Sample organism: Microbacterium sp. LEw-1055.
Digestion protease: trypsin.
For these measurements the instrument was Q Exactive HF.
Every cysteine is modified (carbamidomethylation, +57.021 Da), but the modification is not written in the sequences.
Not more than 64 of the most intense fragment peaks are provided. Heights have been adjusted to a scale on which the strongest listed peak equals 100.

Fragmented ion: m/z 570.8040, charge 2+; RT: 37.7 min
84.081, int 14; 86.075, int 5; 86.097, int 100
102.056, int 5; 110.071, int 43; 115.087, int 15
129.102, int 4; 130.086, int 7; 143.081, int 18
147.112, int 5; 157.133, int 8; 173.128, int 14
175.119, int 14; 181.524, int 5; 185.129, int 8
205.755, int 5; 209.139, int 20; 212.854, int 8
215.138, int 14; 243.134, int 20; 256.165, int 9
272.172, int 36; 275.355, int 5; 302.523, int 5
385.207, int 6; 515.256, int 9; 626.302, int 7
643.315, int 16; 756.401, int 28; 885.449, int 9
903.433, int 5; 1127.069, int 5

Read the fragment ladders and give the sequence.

Precursor (2+) at m/z 570.8040: neutral mass 1139.593 Da.

The y series goes from the C-terminus, and its starting value is water plus a proton (19.018):
y1 175.119: +156.101 = R
y2 272.172: +97.053 = P
y4 515.256: +243.084 = perhaps D + Q, or E + N, or G + W (order unknown)
y5 643.315: +128.059 = Q
y6 756.401: +113.086 = L/I
y7 885.449: +129.048 = E
Final y -> MH+: 255.15 = perhaps R + V (order unknown)

The b ladder begins at 1.007 (a proton) and is read from the N-terminus:
b2 143.081: +142.074 = maybe A + A
b3 256.165: +113.084 = L/I
b4 385.207: +129.042 = E

What the steps support is [142.074]LELQ[243.084]PR; they leave the rest open. L is written for L/I.

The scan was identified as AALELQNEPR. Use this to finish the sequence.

Gap 142.074 -> AA (142.074)
Gap 243.084 -> NE (243.086)
Calculated mass 1139.593 Da; observed 1139.593 Da.

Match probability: 99%
Fragment assignments: 86.097 immonium L/I, 102.056 immonium E, 115.087 a2, 143.081 b2, 157.133 int. AL-28, 175.119 y1, 185.129 int. AL, 215.138 int. LE-28, 243.134 int. LE, 256.165 b3, 272.172 y2, 385.207 b4, 515.256 y4, 643.315 y5, 756.401 y6, 885.449 y7